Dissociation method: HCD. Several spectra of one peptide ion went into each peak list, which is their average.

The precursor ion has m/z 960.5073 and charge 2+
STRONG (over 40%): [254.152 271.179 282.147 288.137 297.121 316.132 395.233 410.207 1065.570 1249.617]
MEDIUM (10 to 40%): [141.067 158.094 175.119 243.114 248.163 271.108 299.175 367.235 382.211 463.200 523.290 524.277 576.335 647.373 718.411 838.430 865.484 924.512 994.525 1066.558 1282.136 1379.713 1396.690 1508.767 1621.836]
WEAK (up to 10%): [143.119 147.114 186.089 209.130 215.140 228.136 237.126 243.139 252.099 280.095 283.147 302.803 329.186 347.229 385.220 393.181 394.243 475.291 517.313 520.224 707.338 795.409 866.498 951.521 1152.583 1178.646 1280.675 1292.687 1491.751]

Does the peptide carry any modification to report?
Yes, the peptide carries carbamidomethylation on the N-terminus.

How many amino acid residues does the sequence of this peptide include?
Residue count: 17.

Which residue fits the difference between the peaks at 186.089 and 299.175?
The interval measures 113.086 and matches leucine or isoleucine (L/I), residue mass 113.084.

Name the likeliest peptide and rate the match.
(cam)-QLIESNIAEFAATQVTK
Estimated confidence: 0.99

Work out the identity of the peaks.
{"b2-NH3+": 282.15, "b3-NH3+": 395.23, "a2+": 271.18, "y10+": 1065.57, "b2+": 299.18, "y14+": 1508.77, "b4-H2O+": 523.29, "b4-NH3+": 524.28, "y9+": 994.53, "y8+": 865.48, "y2+": 248.16, "y5+": 576.34, "y13+": 1379.71, "b7-NH3+": 838.43, "y6+": 647.37, "y7+": 718.41, "y15+": 1621.84, "y10+ isotope": 1066.56, "a1+": 158.09, "y12+": 1292.69, "b1+": 186.09, "y11+": 1178.65, "y3+": 347.23, "y1+": 147.11, "int TQV": 329.19, "y8+ isotope": 866.50, "int IE": 243.14, "b3-H2O+": 394.24, "b2-NH3+ isotope": 283.15, "y14-NH3+": 1491.75, "y4+": 475.29, "int IE-CO": 215.14, "int NI": 228.14, "parent-H2O++": 951.52}

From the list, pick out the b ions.
b1 and b2.

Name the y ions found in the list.
y1, y2, y3, y4, y5, y6, y7, y8, y9, y10, y11, y12, y13, y14 and y15.